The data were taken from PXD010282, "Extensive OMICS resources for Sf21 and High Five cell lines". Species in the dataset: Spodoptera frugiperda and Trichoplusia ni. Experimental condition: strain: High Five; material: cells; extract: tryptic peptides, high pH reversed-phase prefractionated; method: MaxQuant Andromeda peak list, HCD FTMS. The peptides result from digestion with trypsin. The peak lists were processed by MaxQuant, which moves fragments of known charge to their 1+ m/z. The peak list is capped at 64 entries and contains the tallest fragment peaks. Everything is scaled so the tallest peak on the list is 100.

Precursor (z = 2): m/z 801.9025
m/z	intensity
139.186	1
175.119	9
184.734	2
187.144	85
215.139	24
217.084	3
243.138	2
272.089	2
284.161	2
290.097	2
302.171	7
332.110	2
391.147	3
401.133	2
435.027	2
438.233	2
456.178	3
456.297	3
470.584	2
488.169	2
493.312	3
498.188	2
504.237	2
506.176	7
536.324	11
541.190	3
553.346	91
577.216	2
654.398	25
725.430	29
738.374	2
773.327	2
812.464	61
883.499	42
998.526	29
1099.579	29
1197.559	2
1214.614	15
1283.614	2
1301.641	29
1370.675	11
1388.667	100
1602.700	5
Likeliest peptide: TISSDTDASATPPALR
Probability correct: 99%
Runners-up: none
Modifications: none
Formula: C66H111N19O27
Precursor mass error: +0.5 ppm
Cleavages seen: 12 of 15
Protein match: Active breakpoint cluster region-related protein (LOC113499010, A0A7E5W3B9)
Location: 450-465
Observed mass: 1601.790 Da
Ions assigned: y_1 = 175.12, a_2 = 187.14, b_2 = 215.14, int(DT) = 217.08, int(SSD-H2O) = 272.09, b_3-H2O = 284.16, int(SSD) = 290.10, b_3 = 302.17, int(DTD) = 332.11, int(SSDT) = 391.15, y_4 = 456.30, b_5 = 504.24, y_5-NH3 = 536.32, y_5 = 553.35, y_6 = 654.40, y_7 = 725.43, b_8-H2O = 773.33, y_8 = 812.46, y_9 = 883.50, y_10 = 998.53, y_11 = 1099.58, y_12 = 1214.61, y_13-H2O = 1283.61, y_13 = 1301.64, y_14-H2O = 1370.68, y_14 = 1388.67